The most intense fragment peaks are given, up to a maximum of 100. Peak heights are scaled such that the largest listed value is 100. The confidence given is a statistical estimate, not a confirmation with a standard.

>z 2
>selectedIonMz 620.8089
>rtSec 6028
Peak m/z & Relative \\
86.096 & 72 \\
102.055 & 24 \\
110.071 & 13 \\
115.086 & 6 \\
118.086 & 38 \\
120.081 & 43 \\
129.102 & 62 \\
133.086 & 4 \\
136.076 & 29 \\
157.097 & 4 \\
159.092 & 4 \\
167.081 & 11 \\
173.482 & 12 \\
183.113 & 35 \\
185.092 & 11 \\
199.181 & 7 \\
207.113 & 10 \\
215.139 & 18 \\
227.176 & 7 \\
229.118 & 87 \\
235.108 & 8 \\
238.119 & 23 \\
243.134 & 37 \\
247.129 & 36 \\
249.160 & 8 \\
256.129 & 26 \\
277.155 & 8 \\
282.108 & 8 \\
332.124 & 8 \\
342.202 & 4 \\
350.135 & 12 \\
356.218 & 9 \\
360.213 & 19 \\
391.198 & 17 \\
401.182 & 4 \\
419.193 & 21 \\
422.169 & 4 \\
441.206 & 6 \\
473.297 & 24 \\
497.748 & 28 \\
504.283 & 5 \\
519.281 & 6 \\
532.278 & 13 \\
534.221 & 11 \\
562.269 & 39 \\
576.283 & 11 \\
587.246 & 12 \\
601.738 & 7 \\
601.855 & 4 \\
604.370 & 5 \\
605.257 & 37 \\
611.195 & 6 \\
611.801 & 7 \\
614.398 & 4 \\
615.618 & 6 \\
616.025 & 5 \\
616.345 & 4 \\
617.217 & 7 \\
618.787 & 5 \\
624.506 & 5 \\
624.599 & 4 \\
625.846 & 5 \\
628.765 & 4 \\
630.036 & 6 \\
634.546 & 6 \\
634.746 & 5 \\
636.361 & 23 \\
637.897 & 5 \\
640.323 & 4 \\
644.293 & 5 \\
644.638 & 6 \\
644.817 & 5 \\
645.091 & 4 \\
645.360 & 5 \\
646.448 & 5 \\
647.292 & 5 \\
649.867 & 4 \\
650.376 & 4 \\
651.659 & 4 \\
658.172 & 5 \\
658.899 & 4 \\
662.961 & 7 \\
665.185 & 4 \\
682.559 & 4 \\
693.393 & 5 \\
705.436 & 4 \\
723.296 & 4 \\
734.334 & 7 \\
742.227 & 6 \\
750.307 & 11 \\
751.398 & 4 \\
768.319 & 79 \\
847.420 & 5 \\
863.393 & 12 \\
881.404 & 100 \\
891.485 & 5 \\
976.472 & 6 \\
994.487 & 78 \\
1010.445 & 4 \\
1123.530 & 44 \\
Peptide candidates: {"FSDPSAYILEV": 0.99}
Chemical formula: C58H85N11O19 | Precursor mass error: +0.7 ppm | Explained intensity: 69% | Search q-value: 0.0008 | Source protein: Protein TASOR 2 (TASOR2, Q5VWN6) | Location: 264-274 | Protein's organism: Homo sapiens
Peak labels: [(86.096, "imm(L/I)"), (102.055, "imm(E)"), (118.086, "y1"), (120.081, "imm(F)"), (136.076, "imm(Y)"), (157.097, "int PS-CO"), (167.081, "int PS-H2O"), (185.092, "int PS"), (199.181, "int IL-CO"), (207.113, "a2"), (215.139, "int LE-CO"), (227.176, "int IL"), (229.118, "y2-H2O"), (235.108, "b2"), (238.119, "int PSA-H2O"), (243.134, "int LE"), (247.129, "y2"), (249.160, "int YI-CO"), (256.129, "int PSA"), (277.155, "int YI"), (332.124, "b3-H2O"), (342.202, "y3-H2O"), (350.135, "b3"), (356.218, "int ILE"), (360.213, "y3"), (419.193, "int PSAY"), (473.297, "y4"), (519.281, "int YILE"), (532.278, "int PSAYI"), (534.221, "b5"), (587.246, "b6-H2O"), (605.257, "b6"), (611.801, "prec-H2O²⁺"), (636.361, "y5"), (645.360, "int PSAYIL"), (750.307, "b7-H2O"), (768.319, "b7"), (863.393, "b8-H2O"), (881.404, "b8"), (891.485, "y8"), (976.472, "b9-H2O"), (994.487, "b9"), (1123.530, "b10")]

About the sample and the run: Organism of origin: Homo sapiens. No enzymatic digestion preceded the measurement of these peptides. Spectra from Orbitrap Fusion, fragmentation method HCD.